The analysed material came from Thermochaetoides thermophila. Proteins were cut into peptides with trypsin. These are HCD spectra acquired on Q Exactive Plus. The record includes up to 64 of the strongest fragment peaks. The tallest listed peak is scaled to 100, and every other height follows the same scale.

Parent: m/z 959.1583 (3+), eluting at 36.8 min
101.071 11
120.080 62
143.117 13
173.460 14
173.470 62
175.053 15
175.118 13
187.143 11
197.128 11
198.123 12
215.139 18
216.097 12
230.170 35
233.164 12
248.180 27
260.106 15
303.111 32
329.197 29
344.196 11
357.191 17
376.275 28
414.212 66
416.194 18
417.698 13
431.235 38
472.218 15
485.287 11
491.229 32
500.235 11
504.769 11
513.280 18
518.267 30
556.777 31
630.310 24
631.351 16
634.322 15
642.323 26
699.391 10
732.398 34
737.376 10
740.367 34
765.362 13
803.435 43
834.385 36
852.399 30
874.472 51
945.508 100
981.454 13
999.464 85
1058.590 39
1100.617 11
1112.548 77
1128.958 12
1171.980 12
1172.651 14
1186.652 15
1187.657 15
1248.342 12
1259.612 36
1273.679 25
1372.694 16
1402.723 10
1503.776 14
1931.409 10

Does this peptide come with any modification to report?
Yes, it is modified: a TMT 6/10/11-plex tag on the N-terminus.

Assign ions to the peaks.
101.071 [Imm-Q] | 120.080 [Imm-F] | 175.118 [y1] | 187.143 [int LT-CO] | 197.128 [int LT-H2O] | 215.139 [int LT] | 216.097 [int SQ] | 230.170 [whole tag] | 414.212 [y3-NH3] | 431.235 [y3] | 518.267 [y4] | 631.351 [y5] | 634.322 [b4] | 732.398 [y6] | 765.362 [b5] | 803.435 [y7] | 834.385 [b6-H2O] | 852.399 [b6] | 874.472 [y8] | 945.508 [y9] | 981.454 [b7-H2O] | 999.464 [b7] | 1058.590 [y10] | 1112.548 [b8] | 1186.652 [y11] | 1187.657 [y11 iso1] | 1259.612 [b9] | 1273.679 [y12] | 1372.694 [b10] | 1402.723 [y13] | 1503.776 [y14]

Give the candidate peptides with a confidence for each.
* (tmt)-DTSTMSFIFLTESQIAAATLSQQR	99%

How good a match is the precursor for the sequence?
The calculated m/z equals 959.1618; accordingly, the error equals -3.7 ppm.

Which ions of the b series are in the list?
b4, b5, b6, b7, b8, b9 and b10.

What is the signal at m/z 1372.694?
Identity of m/z 1372.694: b10 - the first 10 residues (DTSTMSFIFL), charge 1+.

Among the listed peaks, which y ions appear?
y1, y3, y4, y5, y6, y7, y8, y9, y10, y11, y12, y13 and y14.